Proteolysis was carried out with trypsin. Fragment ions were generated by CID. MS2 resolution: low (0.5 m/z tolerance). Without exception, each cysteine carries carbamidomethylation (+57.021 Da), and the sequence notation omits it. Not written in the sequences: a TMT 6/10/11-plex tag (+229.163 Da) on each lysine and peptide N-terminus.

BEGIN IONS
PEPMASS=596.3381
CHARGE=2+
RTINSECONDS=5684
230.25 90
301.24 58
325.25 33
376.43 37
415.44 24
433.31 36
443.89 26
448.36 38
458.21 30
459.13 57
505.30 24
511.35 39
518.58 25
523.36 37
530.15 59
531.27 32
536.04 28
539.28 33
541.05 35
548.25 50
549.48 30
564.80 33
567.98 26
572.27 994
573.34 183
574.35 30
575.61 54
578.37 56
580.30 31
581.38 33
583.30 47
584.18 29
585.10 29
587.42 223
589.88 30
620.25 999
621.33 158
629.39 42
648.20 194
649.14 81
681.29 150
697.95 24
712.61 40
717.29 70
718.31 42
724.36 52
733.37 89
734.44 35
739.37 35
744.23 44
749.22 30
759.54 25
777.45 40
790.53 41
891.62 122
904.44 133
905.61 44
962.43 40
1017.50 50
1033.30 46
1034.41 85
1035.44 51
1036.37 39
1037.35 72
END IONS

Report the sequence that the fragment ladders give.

The 2+ precursor at m/z 596.3381 corresponds to a neutral mass of 1190.662 Da.

Starting from water plus a proton (19.018), the y series reads from the C-terminus:
y 459.13: +440.11 = a gap of unknown composition
y 572.27: +113.14 = L/I
y 891.62: +319.35 = a gap, perhaps R + Y
Mass difference, last y ion to MH+: 300.05 = A with the terminal +229.16

Starting from a proton (1.007), the b series reads from the N-terminus:
b1 301.24: +300.23 = A with the terminal +229.16
b2 448.36: +147.12 = F
b3 505.30: +56.94 = G
b4 620.25: +114.95 = D
b5 733.37: +113.12 = L/I
b6 790.53: +57.16 = G
b7 904.44: +113.91 = N
b8 1017.50: +113.06 = L/I
The last b ion falls 156.16 short of MH+ minus water, which corresponds to R

For the matched peptide, AFGDLGNLR, the calculated mass is 1190.661 Da. The mass differences alone cannot distinguish L from I.

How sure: very strong
Explained peaks:
* 230.25 = y4 2+
* 301.24 = b1
* 448.36 = b2
* 459.13 = y4
* 505.30 = b3
* 572.27 = y5
* 573.34 = y5 iso1
* 587.42 = p-H2O 2+
* 620.25 = b4
* 621.33 = b4 iso1
* 733.37 = b5
* 734.44 = b5 iso1
* 790.53 = b6
* 891.62 = y8
* 904.44 = b7
* 905.61 = b7 iso1
* 1017.50 = b8